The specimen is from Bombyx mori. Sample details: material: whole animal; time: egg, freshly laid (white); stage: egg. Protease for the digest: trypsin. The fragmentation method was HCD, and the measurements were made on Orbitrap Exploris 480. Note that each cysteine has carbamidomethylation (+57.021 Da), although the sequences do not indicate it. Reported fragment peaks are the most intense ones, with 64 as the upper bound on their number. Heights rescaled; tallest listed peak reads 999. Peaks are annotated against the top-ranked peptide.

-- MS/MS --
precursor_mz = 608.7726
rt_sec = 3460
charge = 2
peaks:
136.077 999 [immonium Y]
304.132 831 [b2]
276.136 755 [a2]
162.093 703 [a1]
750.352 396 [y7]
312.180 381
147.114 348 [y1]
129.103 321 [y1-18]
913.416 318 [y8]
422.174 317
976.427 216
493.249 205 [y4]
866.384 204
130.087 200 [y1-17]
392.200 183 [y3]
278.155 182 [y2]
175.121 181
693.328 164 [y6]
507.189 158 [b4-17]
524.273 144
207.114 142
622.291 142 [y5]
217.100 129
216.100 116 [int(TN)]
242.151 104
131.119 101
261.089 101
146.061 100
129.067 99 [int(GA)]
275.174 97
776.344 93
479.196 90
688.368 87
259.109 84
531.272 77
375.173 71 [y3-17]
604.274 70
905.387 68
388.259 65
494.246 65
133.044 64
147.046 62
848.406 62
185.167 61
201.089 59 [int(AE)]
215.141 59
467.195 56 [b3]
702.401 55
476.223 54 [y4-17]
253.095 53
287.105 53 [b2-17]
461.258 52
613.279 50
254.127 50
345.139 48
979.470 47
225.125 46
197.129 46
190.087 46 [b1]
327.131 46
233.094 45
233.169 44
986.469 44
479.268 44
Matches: {"(+26)-YNYGAETNMK": "probable"}
Precursor mass error: +6.3 ppm
Backbone bonds with an ion: 9 of 9
Protein's organism: Bombyx mori
Neutral mass: 1215.531 Da